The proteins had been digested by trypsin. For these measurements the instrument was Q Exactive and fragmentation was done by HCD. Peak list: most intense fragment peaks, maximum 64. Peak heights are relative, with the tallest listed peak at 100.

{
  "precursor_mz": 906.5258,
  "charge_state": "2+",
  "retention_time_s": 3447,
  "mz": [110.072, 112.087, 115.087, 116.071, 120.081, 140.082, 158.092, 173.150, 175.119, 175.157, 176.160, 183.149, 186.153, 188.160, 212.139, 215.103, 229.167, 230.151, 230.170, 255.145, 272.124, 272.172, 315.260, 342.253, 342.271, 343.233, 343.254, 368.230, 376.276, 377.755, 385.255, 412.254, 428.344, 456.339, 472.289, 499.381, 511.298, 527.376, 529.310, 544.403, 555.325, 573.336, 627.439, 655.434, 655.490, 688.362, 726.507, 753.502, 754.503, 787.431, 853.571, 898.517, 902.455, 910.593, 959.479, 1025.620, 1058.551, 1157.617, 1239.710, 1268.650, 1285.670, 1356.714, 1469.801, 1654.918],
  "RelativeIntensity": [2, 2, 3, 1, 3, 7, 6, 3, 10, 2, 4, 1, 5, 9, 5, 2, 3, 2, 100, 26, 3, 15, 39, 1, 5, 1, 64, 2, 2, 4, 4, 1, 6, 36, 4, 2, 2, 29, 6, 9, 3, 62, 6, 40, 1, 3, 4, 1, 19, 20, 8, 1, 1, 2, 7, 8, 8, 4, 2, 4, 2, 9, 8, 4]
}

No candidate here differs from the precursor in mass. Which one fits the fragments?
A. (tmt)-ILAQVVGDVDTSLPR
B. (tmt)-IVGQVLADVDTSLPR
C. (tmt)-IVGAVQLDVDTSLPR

A: (tmt)-ILAQVVGDVDTSLPR. Count of matched b and y ions: 23 for A, 13 for B and 13 for C.

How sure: very high
Ions assigned: y1 at 175.119, y2 at 272.172, y3 at 385.255, y4 at 472.289, y5 at 573.336, y6 at 688.362, y7 at 787.431, y8 at 902.455, y9 at 959.479, y10 at 1058.551, y11 at 1157.617, y12 at 1285.670, y13 at 1356.714, y14 at 1469.801, b1 at 343.254, b2 at 456.339, b3 at 527.376, b4 at 655.434, b5 at 754.503, b6 at 853.571, b7 at 910.593, b8 at 1025.620, b10 at 1239.710, y1-NH3 at 158.092, y2-NH3 at 255.145, y3-NH3 at 368.230, y5-H2O at 555.325, y12-NH3 at 1268.650, a1 at 315.260, a2 at 428.344, a3 at 499.381, a4 at 627.439, a5 at 726.507, DV internal at 215.103, VGD internal at 272.124, LAQV internal at 412.254, immonium R-NH3 at 112.087, tag ion at 230.170